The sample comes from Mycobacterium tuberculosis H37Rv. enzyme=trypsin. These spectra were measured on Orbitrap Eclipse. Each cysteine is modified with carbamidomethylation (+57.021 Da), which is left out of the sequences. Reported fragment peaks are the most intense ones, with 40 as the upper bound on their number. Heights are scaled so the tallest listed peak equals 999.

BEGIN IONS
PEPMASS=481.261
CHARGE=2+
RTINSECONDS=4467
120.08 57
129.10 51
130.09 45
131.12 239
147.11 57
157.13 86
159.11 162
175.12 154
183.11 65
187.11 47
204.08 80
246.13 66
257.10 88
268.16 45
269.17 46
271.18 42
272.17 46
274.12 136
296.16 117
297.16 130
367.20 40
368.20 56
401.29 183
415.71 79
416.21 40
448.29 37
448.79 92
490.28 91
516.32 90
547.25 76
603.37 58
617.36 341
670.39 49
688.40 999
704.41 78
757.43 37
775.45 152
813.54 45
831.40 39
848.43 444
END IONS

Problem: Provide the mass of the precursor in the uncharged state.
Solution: 960.507 Da, from (m/z − 1.00728) × 2.

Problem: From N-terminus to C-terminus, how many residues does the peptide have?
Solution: 8 amino acid residues.

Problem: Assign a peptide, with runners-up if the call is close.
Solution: LCATDLLR
Chance of being right: 99%

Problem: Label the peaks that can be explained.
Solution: y6 (688.40), y7 (848.43), y5 (617.36), y3 (401.29), y1 (175.12), b2 (274.12), y4 (516.32), y7-H2O++ (415.71), a2 (246.13), y6-H2O (670.39), y2-NH3 (271.18), y7-NH3++ (416.21), y7-NH3 (831.40)